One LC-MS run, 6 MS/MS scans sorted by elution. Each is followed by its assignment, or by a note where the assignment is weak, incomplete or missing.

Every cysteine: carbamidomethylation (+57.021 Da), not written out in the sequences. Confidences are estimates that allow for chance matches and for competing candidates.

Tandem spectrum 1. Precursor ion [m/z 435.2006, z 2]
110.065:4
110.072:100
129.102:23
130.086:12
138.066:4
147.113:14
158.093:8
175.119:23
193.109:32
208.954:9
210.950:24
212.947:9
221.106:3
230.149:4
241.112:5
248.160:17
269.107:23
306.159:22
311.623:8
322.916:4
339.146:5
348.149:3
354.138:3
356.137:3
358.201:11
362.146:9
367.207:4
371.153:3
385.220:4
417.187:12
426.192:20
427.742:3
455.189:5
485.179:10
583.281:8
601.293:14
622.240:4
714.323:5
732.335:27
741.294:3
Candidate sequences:
1) HMSEHTK - 99%
What each peak is: 110.072 -> immonium H | 129.102 -> y1-H2O | 130.086 -> y1-NH3 | 147.113 -> y1 | 230.149 -> y2-H2O | 241.112 -> a2 | 248.160 -> y2 | 269.107 -> b2 | 311.623 -> b5^2 | 354.138 -> internal SEH | 356.137 -> b3 | 362.146 -> b6^2 | 367.207 -> y3-H2O | 385.220 -> y3 | 426.192 -> precursor-H2O^2 | 455.189 -> internal SEHT | 485.179 -> b4 | 583.281 -> y5-H2O | 601.293 -> y5 | 622.240 -> b5 | 714.323 -> y6-H2O | 732.335 -> y6

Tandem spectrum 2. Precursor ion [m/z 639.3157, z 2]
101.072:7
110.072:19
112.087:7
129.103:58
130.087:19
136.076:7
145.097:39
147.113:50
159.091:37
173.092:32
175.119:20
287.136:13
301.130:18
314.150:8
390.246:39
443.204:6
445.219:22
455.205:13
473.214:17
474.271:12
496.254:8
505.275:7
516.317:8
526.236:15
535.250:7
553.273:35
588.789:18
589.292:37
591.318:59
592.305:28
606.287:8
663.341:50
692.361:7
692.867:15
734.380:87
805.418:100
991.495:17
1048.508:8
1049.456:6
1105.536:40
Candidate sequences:
1) TAGGWAAASDSRK - 99%
What each peak is: 112.087 -> immonium R-NH3 | 129.103 -> y1-H2O | 130.087 -> y1-NH3 | 145.097 -> a2 | 147.113 -> y1 | 159.091 -> immonium W | 173.092 -> b2 | 287.136 -> b4 | 301.130 -> internal GGW | 390.246 -> y3 | 445.219 -> a5 | 455.205 -> b5-H2O | 473.214 -> b5 | 496.254 -> y9^2 | 505.275 -> y4 | 526.236 -> b6-H2O | 553.273 -> y11^2 | 588.789 -> y12^2 | 592.305 -> y5 | 663.341 -> y6 | 734.380 -> y7 | 805.418 -> y8 | 991.495 -> y9 | 1048.508 -> y10 | 1105.536 -> y11

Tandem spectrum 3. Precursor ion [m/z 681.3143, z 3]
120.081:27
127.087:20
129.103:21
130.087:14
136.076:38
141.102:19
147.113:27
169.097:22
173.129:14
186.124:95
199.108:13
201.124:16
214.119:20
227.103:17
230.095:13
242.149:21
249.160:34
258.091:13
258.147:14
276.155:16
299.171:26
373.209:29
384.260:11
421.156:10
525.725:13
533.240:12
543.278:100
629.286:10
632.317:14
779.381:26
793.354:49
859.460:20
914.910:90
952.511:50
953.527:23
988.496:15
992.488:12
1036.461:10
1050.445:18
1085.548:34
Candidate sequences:
1) NVPNRYTFPCPYCPEK - 90%
What each peak is: 120.081 -> immonium F | 129.103 -> y1-H2O | 130.087 -> y1-NH3 | 136.076 -> immonium Y | 147.113 -> y1 | 186.124 -> a2 | 199.108 -> internal PE-CO | 214.119 -> b2 | 227.103 -> internal PE | 230.095 -> internal PC-CO | 258.091 -> internal PC | 258.147 -> y2-H2O | 276.155 -> y2 | 373.209 -> y3 | 421.156 -> internal CPY | 525.725 -> y8^2 | 533.240 -> y4 | 632.317 -> internal PNRYT | 779.381 -> internal PNRYTF | 793.354 -> y6 | 914.910 -> y14^2 | 992.488 -> b8 | 1050.445 -> y8

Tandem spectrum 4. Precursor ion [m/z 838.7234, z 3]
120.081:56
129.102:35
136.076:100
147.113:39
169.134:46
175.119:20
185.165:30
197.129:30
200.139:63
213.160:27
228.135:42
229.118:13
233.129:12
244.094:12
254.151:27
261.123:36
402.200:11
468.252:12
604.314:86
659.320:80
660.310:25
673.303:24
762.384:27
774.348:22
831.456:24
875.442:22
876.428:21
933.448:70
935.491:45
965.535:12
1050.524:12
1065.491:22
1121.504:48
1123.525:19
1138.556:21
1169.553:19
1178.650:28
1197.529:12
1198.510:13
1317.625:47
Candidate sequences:
1) NIEGQMTPYYPVGMGNGTPCSLK - 90%
What each peak is: 129.102 -> y1-H2O | 136.076 -> immonium Y | 147.113 -> y1 | 169.134 -> internal PV-CO | 197.129 -> internal PV | 200.139 -> a2 | 228.135 -> b2 | 233.129 -> internal PY-CO | 254.151 -> internal PVG | 261.123 -> internal PY | 604.314 -> y5 | 659.320 -> y13^2 | 673.303 -> b6 | 762.384 -> y7 | 774.348 -> b7 | 876.428 -> y8 | 933.448 -> y9 | 1121.504 -> y11 | 1197.529 -> b10 | 1317.625 -> y13

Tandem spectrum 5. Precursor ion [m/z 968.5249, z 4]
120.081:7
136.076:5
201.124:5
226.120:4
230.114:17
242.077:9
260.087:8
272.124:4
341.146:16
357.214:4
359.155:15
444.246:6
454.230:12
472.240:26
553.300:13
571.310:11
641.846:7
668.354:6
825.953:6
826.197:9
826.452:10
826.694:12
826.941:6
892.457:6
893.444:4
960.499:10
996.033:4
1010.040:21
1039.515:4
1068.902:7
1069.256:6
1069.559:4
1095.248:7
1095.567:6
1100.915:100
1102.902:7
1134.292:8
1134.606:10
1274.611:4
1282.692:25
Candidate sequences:
1) DGSVLVPPALQSYLGTDRITAPTHVPLQYIGPNQPR - 60%
What each peak is: 136.076 -> immonium Y | 226.120 -> internal QP | 242.077 -> b3-H2O | 260.087 -> b3 | 341.146 -> b4-H2O | 357.214 -> internal GSVL | 359.155 -> b4 | 444.246 -> a5 | 454.230 -> b5-H2O | 472.240 -> b5 | 553.300 -> b6-H2O | 571.310 -> b6 | 641.846 -> y11^2 | 668.354 -> b7 | 1069.559 -> b21-NH3^2 | 1100.915 -> y30^3 | 1282.692 -> y11

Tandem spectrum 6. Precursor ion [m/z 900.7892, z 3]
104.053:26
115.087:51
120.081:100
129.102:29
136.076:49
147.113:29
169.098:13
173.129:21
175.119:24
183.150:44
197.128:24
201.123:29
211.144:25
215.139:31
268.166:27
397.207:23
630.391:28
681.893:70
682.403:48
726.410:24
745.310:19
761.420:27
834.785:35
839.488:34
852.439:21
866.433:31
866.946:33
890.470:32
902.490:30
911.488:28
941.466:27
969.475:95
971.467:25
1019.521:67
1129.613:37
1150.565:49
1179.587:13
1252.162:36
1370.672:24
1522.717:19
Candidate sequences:
1) TDTGRGNGPLPLGGSGLMEEMSALLAR - 90%
What each peak is: 104.053 -> immonium M | 175.119 -> y1 | 268.166 -> internal GPL | 630.391 -> y6 | 761.420 -> y7 | 866.433 -> y17^2 | 890.470 -> y8 | 969.475 -> b10 | 1019.521 -> y9 | 1150.565 -> y10

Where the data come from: Source organism: Homo sapiens. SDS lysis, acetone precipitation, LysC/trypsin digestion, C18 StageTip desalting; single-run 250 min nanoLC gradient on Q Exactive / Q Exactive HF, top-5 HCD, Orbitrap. Recorded for this sample: material: cell line; strain: OVISE. Proteolytic enzyme: trypsin. These are HCD spectra.